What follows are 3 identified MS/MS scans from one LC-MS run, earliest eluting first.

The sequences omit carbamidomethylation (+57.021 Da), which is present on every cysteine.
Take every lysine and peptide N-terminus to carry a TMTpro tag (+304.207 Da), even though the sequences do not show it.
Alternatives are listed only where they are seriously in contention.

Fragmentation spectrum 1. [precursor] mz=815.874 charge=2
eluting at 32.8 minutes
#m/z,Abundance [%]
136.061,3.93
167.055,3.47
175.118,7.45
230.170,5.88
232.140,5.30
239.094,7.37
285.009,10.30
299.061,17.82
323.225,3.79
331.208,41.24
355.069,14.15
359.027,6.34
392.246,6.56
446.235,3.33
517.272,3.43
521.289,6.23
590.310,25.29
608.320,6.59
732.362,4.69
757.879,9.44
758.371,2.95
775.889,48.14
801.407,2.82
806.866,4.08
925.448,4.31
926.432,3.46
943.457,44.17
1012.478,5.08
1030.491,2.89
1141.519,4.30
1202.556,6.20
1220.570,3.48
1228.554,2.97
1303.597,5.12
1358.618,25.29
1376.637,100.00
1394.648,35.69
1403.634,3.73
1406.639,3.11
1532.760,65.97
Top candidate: SES[+79.9663]PNSQADVGR (99%)
Matched peaks: 175.118 -> y1, 232.140 -> y2, 331.208 -> y3, 446.235 -> y4, 517.272 -> y5, 732.362 -> y7, 943.457 -> y9, 392.246 -> b1, 521.289 -> b2, 925.448 -> y9-H2O, 926.432 -> y9-NH3, 1012.478 -> y10-H3PO4, 1141.519 -> y11-H3PO4, 590.310 -> b3-H3PO4, 801.407 -> b5-H3PO4, 1202.556 -> b9-H3PO4, 806.866 -> precursor-H2O++

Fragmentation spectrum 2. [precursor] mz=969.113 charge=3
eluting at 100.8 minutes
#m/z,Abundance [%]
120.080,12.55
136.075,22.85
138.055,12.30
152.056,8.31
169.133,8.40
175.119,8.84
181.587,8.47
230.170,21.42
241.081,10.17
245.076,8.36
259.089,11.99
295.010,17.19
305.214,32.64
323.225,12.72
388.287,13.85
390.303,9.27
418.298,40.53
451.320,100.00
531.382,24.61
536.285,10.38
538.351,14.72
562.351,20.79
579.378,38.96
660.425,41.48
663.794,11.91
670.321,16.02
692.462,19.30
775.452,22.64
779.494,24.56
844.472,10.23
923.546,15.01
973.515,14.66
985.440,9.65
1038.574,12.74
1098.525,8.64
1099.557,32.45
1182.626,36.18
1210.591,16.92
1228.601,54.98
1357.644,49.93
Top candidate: LLEDS[+79.9663]ESGEEAVGS[+79.9663]N[+0.9840]GSSLQK (90%)
Matched peaks: 451.320 -> y1, 579.378 -> y2, 692.462 -> y3, 779.494 -> y4, 923.546 -> y6, 1038.574 -> y7, 418.298 -> b1, 531.382 -> b2, 660.425 -> b3, 775.452 -> b4, 562.351 -> y2-NH3, 844.472 -> b5-H3PO4, 973.515 -> b6-H3PO4, 390.303 -> a1, 245.076 -> int ED, 305.214 -> intact tag

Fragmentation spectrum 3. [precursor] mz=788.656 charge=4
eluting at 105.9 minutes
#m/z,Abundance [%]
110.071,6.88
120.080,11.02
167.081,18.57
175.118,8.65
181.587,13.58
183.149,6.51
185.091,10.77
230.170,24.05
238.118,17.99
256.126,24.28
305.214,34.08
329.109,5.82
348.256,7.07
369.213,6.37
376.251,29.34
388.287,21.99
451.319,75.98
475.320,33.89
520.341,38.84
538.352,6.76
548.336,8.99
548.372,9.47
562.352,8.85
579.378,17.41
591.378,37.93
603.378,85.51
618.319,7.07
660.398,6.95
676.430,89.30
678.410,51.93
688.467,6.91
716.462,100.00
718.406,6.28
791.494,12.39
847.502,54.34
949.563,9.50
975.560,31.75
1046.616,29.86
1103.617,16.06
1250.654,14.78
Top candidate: AVQLMQQM[+15.9949]ANSNGSILPSALSAS[+79.9663]K isolated at M+1 (90%)
Matched peaks: 451.319 -> y1, 618.319 -> y2, 376.251 -> b1, 475.320 -> b2, 603.378 -> b3, 716.462 -> b4, 847.502 -> b5, 975.560 -> b6, 1103.617 -> b7, 1250.654 -> b8, 520.341 -> y2-H3PO4, 591.378 -> y3-H3PO4, 678.410 -> y4-H3PO4, 791.494 -> y5-H3PO4, 949.563 -> y7-H3PO4, 1046.616 -> y8-H3PO4, 348.256 -> a1, 688.467 -> a4, 167.081 -> int PS-H2O, 185.091 -> int PS, 238.118 -> int PSA-H2O, 256.126 -> int PSA, 369.213 -> int LPSA, 305.214 -> intact tag

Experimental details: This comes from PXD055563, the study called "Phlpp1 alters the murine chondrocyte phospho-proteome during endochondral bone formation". Taxon: Mus musculus. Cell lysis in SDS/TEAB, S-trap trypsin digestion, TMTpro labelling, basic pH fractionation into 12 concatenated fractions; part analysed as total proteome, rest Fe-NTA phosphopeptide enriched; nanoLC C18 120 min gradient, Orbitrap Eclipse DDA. Experimental condition: material: chondrocytes; extract: phosphopeptide enriched (Fe-NTA); fraction: 12. Proteolysis was carried out with trypsin.